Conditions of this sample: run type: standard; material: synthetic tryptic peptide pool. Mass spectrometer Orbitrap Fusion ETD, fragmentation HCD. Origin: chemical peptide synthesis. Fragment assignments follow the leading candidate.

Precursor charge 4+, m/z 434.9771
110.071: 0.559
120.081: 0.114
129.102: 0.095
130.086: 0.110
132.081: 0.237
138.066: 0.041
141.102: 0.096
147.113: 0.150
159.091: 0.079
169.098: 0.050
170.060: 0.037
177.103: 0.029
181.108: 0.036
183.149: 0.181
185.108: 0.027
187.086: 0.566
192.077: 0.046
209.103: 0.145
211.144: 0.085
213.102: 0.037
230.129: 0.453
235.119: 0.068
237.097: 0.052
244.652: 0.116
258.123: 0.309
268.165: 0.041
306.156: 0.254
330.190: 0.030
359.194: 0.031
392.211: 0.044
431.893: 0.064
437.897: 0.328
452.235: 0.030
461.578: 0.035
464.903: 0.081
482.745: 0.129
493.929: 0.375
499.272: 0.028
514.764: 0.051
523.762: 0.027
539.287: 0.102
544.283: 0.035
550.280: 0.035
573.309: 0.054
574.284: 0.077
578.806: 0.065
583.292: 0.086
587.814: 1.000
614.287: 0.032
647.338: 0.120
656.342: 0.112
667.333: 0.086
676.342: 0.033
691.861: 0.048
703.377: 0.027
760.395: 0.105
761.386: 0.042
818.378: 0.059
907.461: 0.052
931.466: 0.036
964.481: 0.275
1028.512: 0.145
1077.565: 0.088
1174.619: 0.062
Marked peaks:
ion	m/z
Imm-H	110.07
Imm-F	120.08
y1-H2O	129.10
y1-NH3	130.09
internal-PA-CO	141.10
y1	147.11
Imm-W	159.09
internal-PA	169.10
internal-AH-CO	181.11
internal-PL-CO	183.15
internal-AH	209.10
internal-PL	211.14
a2	230.13
internal-HP	235.12
b2	258.12
internal-PLG	268.17
internal-PAH	306.16
y3	359.19
y11+++	392.21
y12+++	437.90
y13+++	461.58
y9++	482.75
y14+++	493.93
y10++	539.29
internal-PAHPLG	573.31
y11-H2O++	578.81
y11++	587.81
y12-H2O++	647.34
y12++	656.34
y13++	691.86
y6	703.38
y7	760.40
y7 13C	761.39
y8	907.46
y9	964.48
y10	1077.57
y11	1174.62
Sequence: AWPAHPLGFGSRTPDK
Estimated probability: 0.99
Close rivals: none
Modified residues: none | Elemental formula: C80H117N23O21 | Monoisotopic mass: 1735.8794 Da | Matched intensity: 74% | Bonds covered: 11 of 15 | Order taken from the database: A1-W2, S11-T13, P14-D15